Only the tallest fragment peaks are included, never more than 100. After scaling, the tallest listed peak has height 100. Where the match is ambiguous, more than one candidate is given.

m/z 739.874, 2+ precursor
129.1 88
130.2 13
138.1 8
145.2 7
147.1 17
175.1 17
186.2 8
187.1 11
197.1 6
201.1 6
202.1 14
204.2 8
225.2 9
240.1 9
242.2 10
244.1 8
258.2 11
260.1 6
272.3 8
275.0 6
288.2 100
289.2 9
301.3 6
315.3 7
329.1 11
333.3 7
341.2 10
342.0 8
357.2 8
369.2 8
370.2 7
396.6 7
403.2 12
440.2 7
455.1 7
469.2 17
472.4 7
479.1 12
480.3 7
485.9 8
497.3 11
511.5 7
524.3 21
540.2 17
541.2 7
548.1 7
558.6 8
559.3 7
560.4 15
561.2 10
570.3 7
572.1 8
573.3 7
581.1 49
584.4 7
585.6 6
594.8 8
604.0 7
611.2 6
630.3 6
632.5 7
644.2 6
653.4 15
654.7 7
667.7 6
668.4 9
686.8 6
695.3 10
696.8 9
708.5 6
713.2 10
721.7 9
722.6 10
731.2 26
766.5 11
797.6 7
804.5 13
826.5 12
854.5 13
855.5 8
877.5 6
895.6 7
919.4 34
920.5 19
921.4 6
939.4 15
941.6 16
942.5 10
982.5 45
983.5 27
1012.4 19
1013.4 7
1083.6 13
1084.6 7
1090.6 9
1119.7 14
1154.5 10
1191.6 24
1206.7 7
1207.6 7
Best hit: SGGASHSELIHN(+0.98)LR - firm, 99%
Matched intensity: 35% | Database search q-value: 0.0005 | Source protein: Protein-L-isoaspartate(D-aspartate) O-methyltransferase (PCMT1, P80895) | Observed mass: 1477.733 Da | Order not shown by the fragments: S1-G2
Fragment annotation: 175.1 (y1+); 288.2 (y2+); 403.2 (y3+); 540.2 (y4+); 653.4 (y5+); 766.5 (y6+); 895.6 (y7+); 982.5 (y8+); 1119.7 (y9+); 560.4 (y9++); 1206.7 (y10+); 145.2 (b2+); 202.1 (b3+); 497.3 (b6+); 713.2 (b8+); 826.5 (b9+); 939.4 (b10+); 1191.6 (b12+); 877.5 (y7-H2O+); 695.3 (b8-H2O+); 469.2 (a6+); 731.2 (prec-H2O++); 541.2 (y4+ iso1); 983.5 (y8+ iso1)

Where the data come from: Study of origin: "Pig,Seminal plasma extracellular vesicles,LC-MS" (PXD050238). Source species: Sus scrofa domesticus. Conditions of this sample: strain: Yorkshire; material: seminal plasma extracellular vesicles; extract: ultracentrifugation-isolated vesicles, urea lysis, FASP trypsin digest. Digestion of the proteins employed trypsin. Instrument: Orbitrap Fusion; fragmentation: HCD. MS2 resolution: low (0.5 m/z tolerance).